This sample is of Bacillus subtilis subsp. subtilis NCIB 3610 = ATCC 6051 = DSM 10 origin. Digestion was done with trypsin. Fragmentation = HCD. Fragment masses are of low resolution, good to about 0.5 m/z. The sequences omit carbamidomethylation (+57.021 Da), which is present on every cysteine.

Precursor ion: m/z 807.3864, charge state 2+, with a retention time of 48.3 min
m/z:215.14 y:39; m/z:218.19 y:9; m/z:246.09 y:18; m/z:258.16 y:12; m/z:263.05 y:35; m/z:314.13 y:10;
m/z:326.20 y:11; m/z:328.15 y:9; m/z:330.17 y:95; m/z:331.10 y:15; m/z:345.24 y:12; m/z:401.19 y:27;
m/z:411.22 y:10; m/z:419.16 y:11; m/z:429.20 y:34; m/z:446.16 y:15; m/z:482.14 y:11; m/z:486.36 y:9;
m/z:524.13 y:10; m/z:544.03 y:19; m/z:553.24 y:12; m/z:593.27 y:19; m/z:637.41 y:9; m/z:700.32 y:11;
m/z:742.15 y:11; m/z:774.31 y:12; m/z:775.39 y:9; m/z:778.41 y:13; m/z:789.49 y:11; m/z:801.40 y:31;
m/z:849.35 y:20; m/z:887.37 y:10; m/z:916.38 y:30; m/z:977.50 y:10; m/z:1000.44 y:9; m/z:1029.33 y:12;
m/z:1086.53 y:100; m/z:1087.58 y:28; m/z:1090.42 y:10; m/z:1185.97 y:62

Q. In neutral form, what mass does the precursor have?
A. Applying (m/z − 1.00728) × 2 yields 1612.758 Da.

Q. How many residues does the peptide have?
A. Peptide length = 14 residues.

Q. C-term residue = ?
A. Lysine (K).

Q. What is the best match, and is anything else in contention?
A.
1) DM[+15.9949]FNLQANAFDIAK	99%

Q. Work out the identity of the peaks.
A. 218.19 y2, 263.05 b2, 314.13 y3-17, 429.20 y4-17, 446.16 y4, 524.13 b4, 593.27 y5, 778.41 y7, 849.35 y8, 977.50 y9, 1090.42 y10

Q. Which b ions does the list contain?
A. b2 and b4.

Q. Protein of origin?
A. Uncharacterized protein YdjI (ydjI, O34789), residues 176 to 189.

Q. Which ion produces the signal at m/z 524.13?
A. That's b4 at m/z 524.13, in other words the first 4 residues (DMFN), charge 1+.

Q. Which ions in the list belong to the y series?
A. y2, y4, y5, y7, y8, y9 and y10.